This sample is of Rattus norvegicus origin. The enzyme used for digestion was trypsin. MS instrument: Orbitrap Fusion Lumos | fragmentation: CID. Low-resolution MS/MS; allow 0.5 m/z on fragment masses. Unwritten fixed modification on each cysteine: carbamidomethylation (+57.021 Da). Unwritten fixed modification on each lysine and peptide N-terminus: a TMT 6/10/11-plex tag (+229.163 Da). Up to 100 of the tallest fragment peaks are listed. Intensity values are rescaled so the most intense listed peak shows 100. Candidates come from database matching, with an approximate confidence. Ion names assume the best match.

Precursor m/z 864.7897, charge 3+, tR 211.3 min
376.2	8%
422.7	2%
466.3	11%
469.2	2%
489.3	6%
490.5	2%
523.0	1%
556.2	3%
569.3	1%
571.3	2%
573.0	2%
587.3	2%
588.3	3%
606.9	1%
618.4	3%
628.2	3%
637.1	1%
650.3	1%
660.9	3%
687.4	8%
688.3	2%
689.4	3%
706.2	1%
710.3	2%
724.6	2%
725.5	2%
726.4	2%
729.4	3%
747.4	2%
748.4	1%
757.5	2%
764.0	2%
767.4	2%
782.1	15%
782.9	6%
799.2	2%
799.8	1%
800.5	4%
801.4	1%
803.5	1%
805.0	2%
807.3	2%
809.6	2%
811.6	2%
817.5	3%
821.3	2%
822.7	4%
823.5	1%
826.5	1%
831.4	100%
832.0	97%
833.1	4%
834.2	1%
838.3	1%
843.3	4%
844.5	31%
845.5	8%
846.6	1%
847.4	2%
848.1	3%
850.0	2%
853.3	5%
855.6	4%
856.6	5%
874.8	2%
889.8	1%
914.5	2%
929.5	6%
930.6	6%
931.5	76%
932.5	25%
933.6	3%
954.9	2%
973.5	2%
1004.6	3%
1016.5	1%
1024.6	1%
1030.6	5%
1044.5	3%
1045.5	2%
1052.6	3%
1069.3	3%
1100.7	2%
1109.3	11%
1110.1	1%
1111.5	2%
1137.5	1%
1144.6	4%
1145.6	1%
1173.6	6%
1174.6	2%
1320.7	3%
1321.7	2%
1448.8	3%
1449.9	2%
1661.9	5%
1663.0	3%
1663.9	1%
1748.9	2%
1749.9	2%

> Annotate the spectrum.
831.4 b12^2, 931.5 y6, 844.5 y5, 932.5 y6 isotope, 782.1 b11^2, 1109.3 b17^2 or y17-H2O^2, 466.3 y6^2, 376.2 y1, 845.5 y5 isotope, 687.4 b4, 929.5 b6, 1173.6 b8, 1661.9 b12, 1030.6 y7, 800.5 b5, 1144.6 y8, 1448.8 b10, 618.4 y3, 1044.5 b7, 1320.7 b9, 729.4 y4-H2O, 1663.0 b12 isotope, 660.9 b9^2, 588.3 b3, 1321.7 b9 isotope, 1449.9 b10 isotope, 1174.6 b8 isotope, 1749.9 b13 isotope, 747.4 y4, 1748.9 b13, 1045.5 b7 isotope, 688.3 b4 isotope, 1145.6 y8 isotope, 801.4 b5 isotope, 748.4 y4 isotope

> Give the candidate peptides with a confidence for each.
QMVVLEDEFQNVSPEELK, probability 99%

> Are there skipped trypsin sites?
No, none.

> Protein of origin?
Glia maturation factor gamma (Gmfg, Q80T18), residues 41 to 58.